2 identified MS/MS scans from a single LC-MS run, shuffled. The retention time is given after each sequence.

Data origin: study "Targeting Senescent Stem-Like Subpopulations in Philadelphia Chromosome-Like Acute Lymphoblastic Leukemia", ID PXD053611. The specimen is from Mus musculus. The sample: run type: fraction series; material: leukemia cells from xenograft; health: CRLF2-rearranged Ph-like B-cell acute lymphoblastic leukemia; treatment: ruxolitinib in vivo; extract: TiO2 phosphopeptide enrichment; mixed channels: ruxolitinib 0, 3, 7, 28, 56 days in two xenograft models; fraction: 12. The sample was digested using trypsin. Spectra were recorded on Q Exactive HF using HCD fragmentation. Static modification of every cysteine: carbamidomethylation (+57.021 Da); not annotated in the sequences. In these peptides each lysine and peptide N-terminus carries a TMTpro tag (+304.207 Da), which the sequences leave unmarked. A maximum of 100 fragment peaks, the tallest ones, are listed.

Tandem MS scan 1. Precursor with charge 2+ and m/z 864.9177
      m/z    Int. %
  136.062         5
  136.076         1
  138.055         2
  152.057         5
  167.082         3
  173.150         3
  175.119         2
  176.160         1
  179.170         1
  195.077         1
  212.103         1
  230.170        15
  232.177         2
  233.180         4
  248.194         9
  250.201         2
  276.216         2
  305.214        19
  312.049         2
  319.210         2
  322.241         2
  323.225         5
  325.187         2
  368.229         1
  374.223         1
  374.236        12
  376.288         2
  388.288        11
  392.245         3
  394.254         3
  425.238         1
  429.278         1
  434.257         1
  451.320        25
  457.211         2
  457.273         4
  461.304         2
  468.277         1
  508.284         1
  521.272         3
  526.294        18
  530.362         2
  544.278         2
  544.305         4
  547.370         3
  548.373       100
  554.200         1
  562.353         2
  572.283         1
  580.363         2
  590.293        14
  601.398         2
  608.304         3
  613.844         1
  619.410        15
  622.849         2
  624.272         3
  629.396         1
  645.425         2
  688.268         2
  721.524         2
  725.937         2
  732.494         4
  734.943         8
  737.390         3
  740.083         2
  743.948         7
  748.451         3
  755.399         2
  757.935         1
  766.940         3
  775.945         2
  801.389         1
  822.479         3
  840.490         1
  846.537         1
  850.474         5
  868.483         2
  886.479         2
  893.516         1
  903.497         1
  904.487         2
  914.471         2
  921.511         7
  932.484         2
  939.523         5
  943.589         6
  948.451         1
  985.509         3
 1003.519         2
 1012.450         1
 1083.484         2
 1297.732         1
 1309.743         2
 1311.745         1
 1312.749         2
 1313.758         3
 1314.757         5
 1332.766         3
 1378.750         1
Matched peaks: y1 +K = 451.320, y2 +P = 548.373, y3 +A = 619.410, y4 +L = 732.494, y5 +N = 846.537, y6 +P = 943.589, y2-H2O = 530.362, y3-H2O = 601.398, b2-H3PO4 = 521.272, b3-H3PO4 = 688.268, b6-H3PO4 = 1012.450, b7-H3PO4 = 1083.484, int. PNL = 325.187, cleaved tag = 305.214
Peptide: S[Phospho]M[Oxidation]S[Phospho]PNLAPK (confidence 99%)
Recorded at 47.8 min

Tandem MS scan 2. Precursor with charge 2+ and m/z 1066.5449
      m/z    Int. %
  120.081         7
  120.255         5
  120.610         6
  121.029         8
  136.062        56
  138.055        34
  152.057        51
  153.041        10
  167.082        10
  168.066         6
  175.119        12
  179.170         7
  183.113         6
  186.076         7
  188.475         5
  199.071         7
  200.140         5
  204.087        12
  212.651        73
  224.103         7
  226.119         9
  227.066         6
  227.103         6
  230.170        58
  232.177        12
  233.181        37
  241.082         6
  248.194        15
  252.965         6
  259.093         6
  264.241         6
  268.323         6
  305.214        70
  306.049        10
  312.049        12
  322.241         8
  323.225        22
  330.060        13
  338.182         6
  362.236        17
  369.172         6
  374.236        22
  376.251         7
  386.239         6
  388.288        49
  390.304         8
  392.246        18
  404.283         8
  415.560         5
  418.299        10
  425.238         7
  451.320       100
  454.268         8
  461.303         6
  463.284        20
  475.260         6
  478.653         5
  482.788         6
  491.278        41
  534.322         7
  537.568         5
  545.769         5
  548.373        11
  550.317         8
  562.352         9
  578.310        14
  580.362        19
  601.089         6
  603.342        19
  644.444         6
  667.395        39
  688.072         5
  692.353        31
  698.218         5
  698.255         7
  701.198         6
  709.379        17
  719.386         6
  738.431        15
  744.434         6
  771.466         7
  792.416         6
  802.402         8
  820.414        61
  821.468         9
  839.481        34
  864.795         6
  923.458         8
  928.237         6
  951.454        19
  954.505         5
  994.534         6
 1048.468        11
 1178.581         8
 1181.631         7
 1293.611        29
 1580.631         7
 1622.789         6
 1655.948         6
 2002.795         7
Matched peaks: y1 +K = 451.320, y2 +E = 580.362, y3 +S = 667.395, y4 +A = 738.431, y5 +T = 839.481, y6 +D = 954.505, y8 +NL = 1181.631, b1 +G = 362.236, b2 +E = 491.278, b3 +S = 578.310, b4 +N = 692.353, b5 +Q = 820.414, b6 +M = 951.454, b8 +NL = 1178.581, b9 +D = 1293.611, y2-H2O = 562.352, y5-H2O = 821.468, b5-H2O = 802.402, b7-NH3 = 1048.468, a2 = 463.284, a3 = 550.317, a5 = 792.416, a6 = 923.458, cleaved tag = 305.214
Peptide: GESNQMNLDTASEK (confidence 99%)
Recorded at 44.7 min